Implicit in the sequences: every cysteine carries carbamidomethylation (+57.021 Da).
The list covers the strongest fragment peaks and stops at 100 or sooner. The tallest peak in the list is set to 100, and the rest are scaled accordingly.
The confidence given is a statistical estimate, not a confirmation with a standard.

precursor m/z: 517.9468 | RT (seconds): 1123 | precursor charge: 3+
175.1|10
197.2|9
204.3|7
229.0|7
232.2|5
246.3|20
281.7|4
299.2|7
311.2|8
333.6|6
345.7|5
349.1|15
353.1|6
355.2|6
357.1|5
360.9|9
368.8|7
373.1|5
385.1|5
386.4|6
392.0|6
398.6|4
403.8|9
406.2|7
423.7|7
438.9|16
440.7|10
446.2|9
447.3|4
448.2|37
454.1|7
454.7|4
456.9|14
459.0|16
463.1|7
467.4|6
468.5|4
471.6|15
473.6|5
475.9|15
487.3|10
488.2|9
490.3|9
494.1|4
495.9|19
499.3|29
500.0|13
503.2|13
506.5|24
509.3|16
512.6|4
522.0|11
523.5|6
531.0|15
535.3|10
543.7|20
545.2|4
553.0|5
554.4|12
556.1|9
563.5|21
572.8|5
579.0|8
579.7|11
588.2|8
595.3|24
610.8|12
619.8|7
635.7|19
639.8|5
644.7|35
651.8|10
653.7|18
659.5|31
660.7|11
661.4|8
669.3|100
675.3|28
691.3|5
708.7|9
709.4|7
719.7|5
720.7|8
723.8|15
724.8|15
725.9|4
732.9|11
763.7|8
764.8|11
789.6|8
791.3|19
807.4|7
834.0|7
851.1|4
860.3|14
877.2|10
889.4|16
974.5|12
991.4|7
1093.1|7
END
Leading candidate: ITVIHQANGGLSDAR (prob. 0.99)
Theoretical neutral mass: 1550.8165 Da; Error: +1.3 ppm; Cleavages seen: 9 of 14; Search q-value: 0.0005; Source protein: Glycosyl transferase family 2 (C8U37_102138, A0A2T5IQD1); Observed mass: 1550.819 Da
Explained peaks: 175.1 -> y1, 197.2 -> b2-H2O, 246.3 -> y2, 448.2 -> y4, 459.0 -> b9-H2O^2, 487.3 -> b10-H2O^2, 553.0 -> b11^2, 563.5 -> y11^2, 619.8 -> y12^2, 644.7 -> b13-H2O^2, 653.7 -> b13^2, 669.3 -> y13^2, 675.3 -> y7, 789.6 -> y8, 860.3 -> y9

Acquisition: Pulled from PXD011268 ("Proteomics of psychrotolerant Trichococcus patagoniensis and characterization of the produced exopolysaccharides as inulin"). Sample species: Trichococcus patagoniensis. The sample: strain: DSM 18806T; material: cells; treatment: growth at 30 °C; extract: French press lysate, in-gel tryptic digest; fraction: gel slice c. Proteolytic enzyme: trypsin. Instrument: LTQ Orbitrap; fragmentation: CID. The fragment scans are low resolution (about ±0.5 m/z).